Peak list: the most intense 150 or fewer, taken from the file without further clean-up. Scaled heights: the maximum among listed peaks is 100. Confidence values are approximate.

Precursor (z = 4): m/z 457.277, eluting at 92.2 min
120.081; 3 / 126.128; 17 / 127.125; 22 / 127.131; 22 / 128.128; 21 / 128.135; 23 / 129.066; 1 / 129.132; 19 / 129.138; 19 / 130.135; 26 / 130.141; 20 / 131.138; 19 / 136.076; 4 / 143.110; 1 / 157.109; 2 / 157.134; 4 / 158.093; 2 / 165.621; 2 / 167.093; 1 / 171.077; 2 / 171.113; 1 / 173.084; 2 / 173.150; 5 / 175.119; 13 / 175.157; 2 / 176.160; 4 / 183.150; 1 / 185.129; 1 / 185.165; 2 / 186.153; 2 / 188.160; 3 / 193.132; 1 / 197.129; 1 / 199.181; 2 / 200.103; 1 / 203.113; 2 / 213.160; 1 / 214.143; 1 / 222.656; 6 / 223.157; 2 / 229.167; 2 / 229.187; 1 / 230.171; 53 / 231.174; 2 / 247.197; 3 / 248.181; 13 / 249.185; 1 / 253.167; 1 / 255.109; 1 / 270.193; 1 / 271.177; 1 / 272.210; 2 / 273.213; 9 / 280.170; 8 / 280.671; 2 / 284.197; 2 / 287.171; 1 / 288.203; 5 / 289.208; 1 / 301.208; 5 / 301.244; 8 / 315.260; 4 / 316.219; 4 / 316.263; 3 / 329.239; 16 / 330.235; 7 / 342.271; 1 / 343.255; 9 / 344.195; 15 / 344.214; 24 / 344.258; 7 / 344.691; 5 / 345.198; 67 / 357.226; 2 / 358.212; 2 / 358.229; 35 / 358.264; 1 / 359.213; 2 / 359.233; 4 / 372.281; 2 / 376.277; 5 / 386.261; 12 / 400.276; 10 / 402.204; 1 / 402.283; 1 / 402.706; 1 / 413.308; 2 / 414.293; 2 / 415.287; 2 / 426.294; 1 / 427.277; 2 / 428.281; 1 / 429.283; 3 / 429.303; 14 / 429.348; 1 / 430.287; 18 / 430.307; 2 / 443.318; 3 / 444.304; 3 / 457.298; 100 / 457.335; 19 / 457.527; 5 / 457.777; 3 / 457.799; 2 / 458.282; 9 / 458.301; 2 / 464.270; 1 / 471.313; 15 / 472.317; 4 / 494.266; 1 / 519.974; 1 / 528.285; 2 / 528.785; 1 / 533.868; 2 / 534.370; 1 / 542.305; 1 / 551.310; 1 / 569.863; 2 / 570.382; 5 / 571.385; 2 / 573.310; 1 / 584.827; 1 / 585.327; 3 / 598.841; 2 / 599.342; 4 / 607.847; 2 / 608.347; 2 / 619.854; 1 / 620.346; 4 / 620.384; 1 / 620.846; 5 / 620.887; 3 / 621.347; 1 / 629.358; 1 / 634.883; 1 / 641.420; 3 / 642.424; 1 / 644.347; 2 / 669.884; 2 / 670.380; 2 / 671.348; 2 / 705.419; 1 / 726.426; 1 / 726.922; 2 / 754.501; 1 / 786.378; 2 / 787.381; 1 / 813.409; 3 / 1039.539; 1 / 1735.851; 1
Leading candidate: (+229.16)-QLVALLRDEDRLR
Match confidence: very high, 99%
Chemical formula: C76[13C]4H141N24[15N]O23
Theoretical neutral mass: 1825.0737 Da
Matched intensity: 46%
Bonds covered: 11 of 12
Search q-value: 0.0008
Taxon: Mus musculus
Measured neutral mass: 1825.079 Da
Stretches of unproven order: L6-R7
Annotated peaks: reporter ion (126.128), reporter ion (127.125), reporter ion (127.131), reporter ion (128.128), reporter ion (128.135), reporter ion (129.132), reporter ion (129.138), reporter ion (130.135), reporter ion (130.141), reporter ion (131.138), y1-H2O+ (157.109), y1-NH3+ (158.093), y1+ (175.119), y3-NH3++ (214.143), y3++ (222.656), y3++ iso1 (223.157), intact tag (230.171), intact tag iso1 (231.174), y2-H2O+ (270.193), y2-NH3+ (271.177), y4++ (280.170), y4++ iso1 (280.671), int. LVA (284.197), y2+ (288.203), y2+ iso1 (289.208), a1+ (330.235), y5++ (344.691), b1+ (358.229), b1+ iso1 (359.233), y6++ (402.204), y6++ iso1 (402.706), y3-H2O+ (426.294), y3-NH3+ (427.277), y3-NH3+ iso1 (428.281), a2+ (443.318), y3+ (444.304), b2+ (471.313), b2+ iso1 (472.317), y8-NH3++ (528.285), y8-NH3++ iso1 (528.785), y4-NH3+ (542.305), b8++ (569.863), b3+ (570.382), b3+ iso1 (571.385), y9-NH3++ (584.827), y10-H2O++ (619.854), y10-NH3++ (620.346), y10-NH3++ iso1 (620.846), y10-NH3++ iso2 (621.347), b4+ (641.420), b4+ iso1 (642.424), y11-NH3++ (669.884), y11-NH3++ iso1 (670.380), y5-NH3+ (671.348), y12-NH3++ (726.426), y12-NH3++ iso1 (726.922), b5+ (754.501), y6-NH3+ (786.378), y6-NH3+ iso1 (787.381)

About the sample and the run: Material from Mus musculus was analysed. Triton X-100 insoluble spinal cord fraction, EasyPep trypsin/Lys-C digestion, TMT labelling, pooled, high-pH reversed-phase fractionation into 8 fractions, 135 min nanoLC gradient, Orbitrap Fusion Lumos, MS2 at 50k resolution. Sample details: material: spinal cord, Triton X-100 insoluble fraction; extract: 0.5% Triton X-100 insoluble fraction. The peptides come from proteins digested with trypsin. These spectra were measured on Orbitrap Fusion Lumos.